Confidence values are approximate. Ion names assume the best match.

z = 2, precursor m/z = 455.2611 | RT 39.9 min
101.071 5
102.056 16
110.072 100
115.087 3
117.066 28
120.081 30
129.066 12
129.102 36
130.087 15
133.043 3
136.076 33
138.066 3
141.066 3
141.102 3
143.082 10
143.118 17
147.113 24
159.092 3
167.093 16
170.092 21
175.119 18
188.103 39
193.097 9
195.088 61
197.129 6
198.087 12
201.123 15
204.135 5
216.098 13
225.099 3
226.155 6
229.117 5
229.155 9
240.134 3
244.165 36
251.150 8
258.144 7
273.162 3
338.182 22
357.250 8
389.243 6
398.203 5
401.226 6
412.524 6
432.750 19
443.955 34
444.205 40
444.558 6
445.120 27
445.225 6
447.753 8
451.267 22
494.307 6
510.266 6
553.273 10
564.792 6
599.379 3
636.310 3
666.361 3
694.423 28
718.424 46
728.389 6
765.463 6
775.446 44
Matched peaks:
147.113	y1
244.165	y2
357.250	y3
494.307	y4
694.423	y6
765.463	y7
216.098	b2
553.273	b5
666.361	b6
129.102	y1-H2O
130.087	y1-NH3
226.155	y2-H2O
198.087	b2-H2O
398.203	b4-H2O
117.066	a1
188.103	a2
338.182	internal-SLH
451.267	internal-SLHL
110.072	Imm-H
Putative peptide: (cam)-SASLHLPK (highly likely)
Mods: carbamidomethylation on the N-terminus | Molecular formula: C40H68N12O12 | Intensity explained: 41% | Backbone bonds with an ion: 6 of 7 | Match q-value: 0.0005 | Taxon: Homo sapiens | Observed mass: 908.508 Da | Order taken from the database: S3-L4

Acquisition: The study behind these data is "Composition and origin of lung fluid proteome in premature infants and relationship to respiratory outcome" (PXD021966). This one is from Homo sapiens. Experimental condition: material: blood plasma; clinical group: intubated premature infant with lung injury. Digestion enzyme: trypsin. For these measurements the instrument was Q Exactive and fragmentation was done by HCD.